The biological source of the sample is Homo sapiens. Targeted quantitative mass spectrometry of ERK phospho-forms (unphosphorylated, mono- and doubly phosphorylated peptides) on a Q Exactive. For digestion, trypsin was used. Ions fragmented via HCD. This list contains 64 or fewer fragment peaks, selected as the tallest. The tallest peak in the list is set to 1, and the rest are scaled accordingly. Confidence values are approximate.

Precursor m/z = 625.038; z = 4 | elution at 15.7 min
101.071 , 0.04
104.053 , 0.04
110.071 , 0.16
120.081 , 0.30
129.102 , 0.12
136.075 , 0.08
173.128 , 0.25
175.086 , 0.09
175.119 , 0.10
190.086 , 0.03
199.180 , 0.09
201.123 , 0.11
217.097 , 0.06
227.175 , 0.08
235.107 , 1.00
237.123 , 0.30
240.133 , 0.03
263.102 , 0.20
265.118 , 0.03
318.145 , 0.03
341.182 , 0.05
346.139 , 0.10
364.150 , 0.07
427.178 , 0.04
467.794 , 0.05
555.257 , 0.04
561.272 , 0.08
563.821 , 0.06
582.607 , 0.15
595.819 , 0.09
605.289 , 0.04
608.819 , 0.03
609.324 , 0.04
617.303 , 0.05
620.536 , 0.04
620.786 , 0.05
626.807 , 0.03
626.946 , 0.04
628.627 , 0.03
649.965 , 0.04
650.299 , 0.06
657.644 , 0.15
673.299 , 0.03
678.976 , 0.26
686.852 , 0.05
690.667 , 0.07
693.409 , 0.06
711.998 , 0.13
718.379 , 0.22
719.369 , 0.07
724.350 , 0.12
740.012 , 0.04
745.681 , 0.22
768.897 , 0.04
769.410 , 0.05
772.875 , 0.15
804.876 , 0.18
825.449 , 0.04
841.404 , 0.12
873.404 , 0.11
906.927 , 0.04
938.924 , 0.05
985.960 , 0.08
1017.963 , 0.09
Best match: DFTVSAMHGDMDQKERDVIM(ox)R - 0.85
Mods: oxidation on M20
Elemental formula: C102H165N31O36S3
Theoretical neutral mass: 2496.1196 Da
Intensity explained: 65%
Bonds covered: 9 of 20
Protein: Eukaryotic initiation factor 4A-I (EIF4A1, P60842)
Protein's organism: Homo sapiens
Fragment annotation: 101.071: imm Q, 104.053: imm M, 110.071: imm H, 120.081: imm F, 173.128: int TV-CO, 175.119: y1, 201.123: int TV, 235.107: a2, 263.102: b2, 346.139: b3-H2O, 364.150: b3, 427.178: int SAMH, 563.821: y9-CH4SO++, 582.607: y14+++, 595.819: y9++, 620.536: p-H2O++++, 620.786: p-H2O++++ M+1, 649.965: y16+++, 650.299: y16+++ M+1, 678.976: y17+++, 711.998: y18+++, 745.681: y19+++, 772.875: y13-CH4SO++, 804.876: y13++, 841.404: y14-CH4SO++, 873.404: y14++, 906.927: y15-CH4SO++, 938.924: y15++, 985.960: y17-CH4SO++, 1017.963: y17++